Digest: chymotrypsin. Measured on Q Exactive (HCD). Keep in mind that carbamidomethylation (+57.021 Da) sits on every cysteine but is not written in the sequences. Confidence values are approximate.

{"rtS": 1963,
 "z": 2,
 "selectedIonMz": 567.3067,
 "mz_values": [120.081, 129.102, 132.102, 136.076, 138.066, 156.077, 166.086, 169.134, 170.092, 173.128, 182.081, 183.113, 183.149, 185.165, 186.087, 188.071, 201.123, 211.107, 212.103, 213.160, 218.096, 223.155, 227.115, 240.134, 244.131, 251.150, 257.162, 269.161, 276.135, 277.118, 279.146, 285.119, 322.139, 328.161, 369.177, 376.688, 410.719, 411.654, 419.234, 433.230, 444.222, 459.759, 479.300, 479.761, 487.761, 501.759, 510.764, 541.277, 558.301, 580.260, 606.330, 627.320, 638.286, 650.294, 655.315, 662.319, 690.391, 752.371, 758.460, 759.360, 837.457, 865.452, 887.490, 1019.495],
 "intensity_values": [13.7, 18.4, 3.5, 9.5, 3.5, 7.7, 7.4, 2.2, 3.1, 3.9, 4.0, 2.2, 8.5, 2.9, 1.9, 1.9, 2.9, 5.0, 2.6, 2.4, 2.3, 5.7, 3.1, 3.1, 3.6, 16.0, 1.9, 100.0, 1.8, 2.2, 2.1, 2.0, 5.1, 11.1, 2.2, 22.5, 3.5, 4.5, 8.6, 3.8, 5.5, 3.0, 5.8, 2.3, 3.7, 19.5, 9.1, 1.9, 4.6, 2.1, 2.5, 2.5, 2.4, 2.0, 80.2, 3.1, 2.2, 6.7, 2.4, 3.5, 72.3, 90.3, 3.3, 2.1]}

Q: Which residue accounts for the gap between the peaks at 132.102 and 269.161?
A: Gap: 137.059 | Match: histidine (H) | Residue mass: 137.059

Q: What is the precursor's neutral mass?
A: Multiplying (m/z − 1.00728) by 2 gives a neutral mass of 1132.599 Da.

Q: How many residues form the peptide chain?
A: 10 amino acid residues.

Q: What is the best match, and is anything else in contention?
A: SREAPNPIHL (99%)

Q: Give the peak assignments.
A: 132.102: y1+, 269.161: y2+, 479.300: y4+, 690.391: y6+, 444.222: b4+, 541.277: b5+, 655.315: b6+, 328.161: b6++, 752.371: b7+, 376.688: b7++, 865.452: b8+, 433.230: b8++, 501.759: b9++, 251.150: y2-H2O+, 227.115: b2-NH3+, 638.286: b6-NH3+, 627.320: a6+, 837.457: a8+, 558.301: prec-H2O++, 212.103: internal-PN

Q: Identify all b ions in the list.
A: b4, b5, b6, b7, b8 and b9.